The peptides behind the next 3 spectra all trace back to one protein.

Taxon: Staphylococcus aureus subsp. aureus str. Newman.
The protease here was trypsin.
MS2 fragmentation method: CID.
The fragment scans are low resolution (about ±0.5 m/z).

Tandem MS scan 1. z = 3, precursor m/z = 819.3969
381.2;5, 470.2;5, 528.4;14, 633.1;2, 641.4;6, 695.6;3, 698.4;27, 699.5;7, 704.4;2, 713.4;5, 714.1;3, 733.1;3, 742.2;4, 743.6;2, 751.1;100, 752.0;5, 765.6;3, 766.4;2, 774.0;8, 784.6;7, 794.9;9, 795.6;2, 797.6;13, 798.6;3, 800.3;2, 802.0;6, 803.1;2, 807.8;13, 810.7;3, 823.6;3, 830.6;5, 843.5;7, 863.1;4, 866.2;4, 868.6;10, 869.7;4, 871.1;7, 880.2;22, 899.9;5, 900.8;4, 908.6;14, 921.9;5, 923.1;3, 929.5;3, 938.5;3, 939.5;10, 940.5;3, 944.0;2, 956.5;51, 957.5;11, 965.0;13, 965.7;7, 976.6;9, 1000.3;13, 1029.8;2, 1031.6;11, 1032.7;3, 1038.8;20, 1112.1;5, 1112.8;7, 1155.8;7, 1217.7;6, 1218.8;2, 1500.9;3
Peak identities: 751.1 y14^2; 956.5 b8; 698.4 y6; 880.2 b16^2; 1038.8 b19^2; 528.4 y4; 908.6 b17^2; 807.8 y15^2; 965.0 b18^2; 797.6 y7; 1031.6 y9; 957.5 b8 isotope; 939.5 b8-NH3; 868.6 y8; 794.9 b14^2; 699.5 y6 isotope; 843.5 b7; 641.4 y5; 1217.7 y11; 830.6 b15^2; 713.4 b13^2; 1112.1 b20^2; 381.2 y3; 869.7 y8 isotope; 1032.7 y9 isotope; 940.5 b8-NH3 isotope; 1500.9 y14; 1218.8 y11 isotope; 704.4 b13-H2O^2
Likeliest peptide: QHVTDFDIPGEGEYAVGLFFSK - 0.99

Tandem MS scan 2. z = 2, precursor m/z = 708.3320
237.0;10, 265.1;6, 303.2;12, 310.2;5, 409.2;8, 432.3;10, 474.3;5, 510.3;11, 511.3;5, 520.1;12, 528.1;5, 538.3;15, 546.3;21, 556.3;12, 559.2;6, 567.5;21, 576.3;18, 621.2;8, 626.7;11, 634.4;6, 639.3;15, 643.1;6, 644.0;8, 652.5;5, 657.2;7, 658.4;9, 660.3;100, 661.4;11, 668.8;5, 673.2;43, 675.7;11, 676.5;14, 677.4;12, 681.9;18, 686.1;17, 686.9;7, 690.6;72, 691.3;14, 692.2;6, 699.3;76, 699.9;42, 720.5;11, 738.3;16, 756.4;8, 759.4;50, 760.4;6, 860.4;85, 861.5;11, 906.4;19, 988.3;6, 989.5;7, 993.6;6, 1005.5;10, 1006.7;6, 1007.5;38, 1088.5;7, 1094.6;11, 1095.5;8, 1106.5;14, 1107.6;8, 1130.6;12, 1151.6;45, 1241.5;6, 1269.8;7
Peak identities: 660.3 y5; 860.4 y7; 699.3 precursor-H2O^2; 759.4 y6; 1151.6 y10; 1007.5 y8; 546.3 y4; 567.5 y10-H2O^2; 576.3 y10^2; 738.3 b7-H2O; 538.3 b5-H2O; 639.3 b6-H2O; 303.2 y2; 556.3 b5; 661.4 y5 isotope; 626.7 y11^2; 861.5 y7 isotope; 1094.6 y9; 432.3 y3; 756.4 b7; 409.2 b4; 657.2 b6; 989.5 y8-H2O; 760.4 y6 isotope; 1241.5 b11; 265.1 b2
Likeliest peptide: YTGSFTVNNEQR - 0.99

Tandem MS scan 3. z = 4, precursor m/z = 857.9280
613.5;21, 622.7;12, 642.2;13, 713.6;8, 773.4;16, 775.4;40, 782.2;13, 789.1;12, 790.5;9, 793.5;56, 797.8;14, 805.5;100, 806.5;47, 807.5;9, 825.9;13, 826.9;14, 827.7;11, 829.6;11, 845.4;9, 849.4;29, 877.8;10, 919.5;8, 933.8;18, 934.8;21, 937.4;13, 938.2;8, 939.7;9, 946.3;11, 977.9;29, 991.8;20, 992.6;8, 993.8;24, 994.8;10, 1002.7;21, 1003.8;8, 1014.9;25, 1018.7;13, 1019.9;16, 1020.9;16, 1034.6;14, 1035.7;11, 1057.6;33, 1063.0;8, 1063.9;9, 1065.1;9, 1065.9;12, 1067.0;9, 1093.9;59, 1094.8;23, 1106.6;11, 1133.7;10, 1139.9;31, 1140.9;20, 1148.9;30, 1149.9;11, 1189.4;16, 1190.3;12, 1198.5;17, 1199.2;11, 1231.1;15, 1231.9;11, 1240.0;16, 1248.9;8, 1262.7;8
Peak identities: 805.5 y7; 1093.9 y19^2; 806.5 y7 isotope; 775.4 y20^3; 1139.9 b19-H2O^2; 1148.9 b19^2; 613.5 b5; 1002.7 b17^2; 991.8 y17^2; 933.8 y8; 1198.5 b20^2; 1034.6 y9; 782.2 b13^2; 622.7 b10^2; 1106.6 b9; 1035.7 y9 isotope; 946.3 b16^2; 1133.7 y10; 877.8 y15^2; 1065.1 y18^2; 1262.7 y11; 713.6 y12^2; 1248.9 b21^2
Likeliest peptide: EIQQNHNLEHGFDLTNLYEVTKPYIAEGR - 0.99

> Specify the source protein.
Glutamate synthase, large subunit (gltB, A0A0H3KEH4).

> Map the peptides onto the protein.
QHVTDFDIPGEGEYAVGLFFSK (76-97), EIQQNHNLEHGFDLTNLYEVTKPYIAEGR (1196-1224), YTGSFTVNNEQR (1226-1237).

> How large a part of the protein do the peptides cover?
4%, that is 63 of 1499 residues.